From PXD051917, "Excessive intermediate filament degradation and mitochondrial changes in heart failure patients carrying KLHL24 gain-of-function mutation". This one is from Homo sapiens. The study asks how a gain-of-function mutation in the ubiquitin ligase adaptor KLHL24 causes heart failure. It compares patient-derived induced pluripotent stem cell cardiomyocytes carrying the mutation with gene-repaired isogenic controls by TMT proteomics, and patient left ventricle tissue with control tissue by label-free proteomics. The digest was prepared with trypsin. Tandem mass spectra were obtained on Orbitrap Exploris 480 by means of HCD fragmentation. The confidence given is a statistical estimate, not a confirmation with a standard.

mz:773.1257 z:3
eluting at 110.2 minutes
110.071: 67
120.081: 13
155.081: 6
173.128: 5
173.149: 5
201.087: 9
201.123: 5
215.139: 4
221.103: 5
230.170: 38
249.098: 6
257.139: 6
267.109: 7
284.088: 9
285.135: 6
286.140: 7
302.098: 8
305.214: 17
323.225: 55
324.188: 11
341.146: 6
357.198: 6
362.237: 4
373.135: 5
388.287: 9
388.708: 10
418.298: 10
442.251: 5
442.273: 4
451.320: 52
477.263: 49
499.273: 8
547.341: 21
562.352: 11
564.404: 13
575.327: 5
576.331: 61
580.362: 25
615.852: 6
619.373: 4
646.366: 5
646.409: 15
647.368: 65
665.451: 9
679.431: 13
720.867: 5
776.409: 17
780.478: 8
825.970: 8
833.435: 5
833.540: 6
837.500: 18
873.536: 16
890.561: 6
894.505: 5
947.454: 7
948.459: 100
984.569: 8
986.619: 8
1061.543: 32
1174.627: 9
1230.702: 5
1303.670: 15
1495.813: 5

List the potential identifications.
(+304.21)-LEVQVLTPGGEGPATIK(+304.21)
Estimated confidence: 0.99

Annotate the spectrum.
305.214 (whole tag), 418.298 (b1), 451.320 (y1), 547.341 (b2), 564.404 (y2), 615.852 (y10 2+), 646.409 (b3), 665.451 (y3), 833.540 (y5), 873.536 (b5), 890.561 (y6), 986.619 (b6), 1230.702 (y10)

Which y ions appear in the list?
y1, y2, y3, y5, y6 and y10.

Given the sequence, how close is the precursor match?
The calculated m/z equals 773.1256; accordingly, the error equals +0.1 ppm.